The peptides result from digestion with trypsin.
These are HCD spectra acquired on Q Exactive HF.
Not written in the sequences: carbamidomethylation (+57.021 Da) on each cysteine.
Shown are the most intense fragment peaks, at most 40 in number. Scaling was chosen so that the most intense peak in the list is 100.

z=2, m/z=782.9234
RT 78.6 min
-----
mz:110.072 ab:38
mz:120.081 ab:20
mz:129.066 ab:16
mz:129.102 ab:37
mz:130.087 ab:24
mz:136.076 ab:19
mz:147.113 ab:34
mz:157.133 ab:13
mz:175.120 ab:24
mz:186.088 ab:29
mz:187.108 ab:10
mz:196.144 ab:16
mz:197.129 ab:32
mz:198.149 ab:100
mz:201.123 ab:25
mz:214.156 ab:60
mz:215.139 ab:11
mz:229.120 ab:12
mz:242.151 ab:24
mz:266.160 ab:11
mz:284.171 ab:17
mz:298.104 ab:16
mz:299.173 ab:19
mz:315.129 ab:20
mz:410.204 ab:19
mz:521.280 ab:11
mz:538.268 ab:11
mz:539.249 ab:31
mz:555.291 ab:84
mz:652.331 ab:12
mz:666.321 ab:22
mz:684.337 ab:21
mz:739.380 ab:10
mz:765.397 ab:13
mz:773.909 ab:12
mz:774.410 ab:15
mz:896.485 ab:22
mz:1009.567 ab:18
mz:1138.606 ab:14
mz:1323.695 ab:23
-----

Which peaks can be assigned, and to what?
y1 +K at 147.113; y2 +H at 284.171; y5 +PSS at 555.291; y6 +E at 684.337; y8 +LV at 896.485; y9 +L at 1009.567; y10 +E at 1138.606; y12 +GQ at 1323.695; b2 +QI at 242.151; b3 +G at 299.173; y1-H2O at 129.102; y1-NH3 at 130.087; y2-H2O at 266.160; y6-H2O at 666.321; y7-H2O at 765.397; b4-NH3 at 410.204; b5-H2O at 538.268; b5-NH3 at 539.249; b6-NH3 at 652.331; a2 at 214.156; prec-H2O++ at 773.909; prec-NH3++ at 774.410; internal GQ at 186.088; internal VE-CO at 201.123; internal VE at 229.120; internal GQE at 315.129; immonium H at 110.072

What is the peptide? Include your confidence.
1) QIGQELLVEPSSHK: 99%

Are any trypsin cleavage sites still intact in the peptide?
The peptide contains none.

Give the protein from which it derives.
Anion exchange protein (abts-1, B3WFV9, Caenorhabditis elegans), residues 458 to 471 (not unique: other genes encoding it, 1).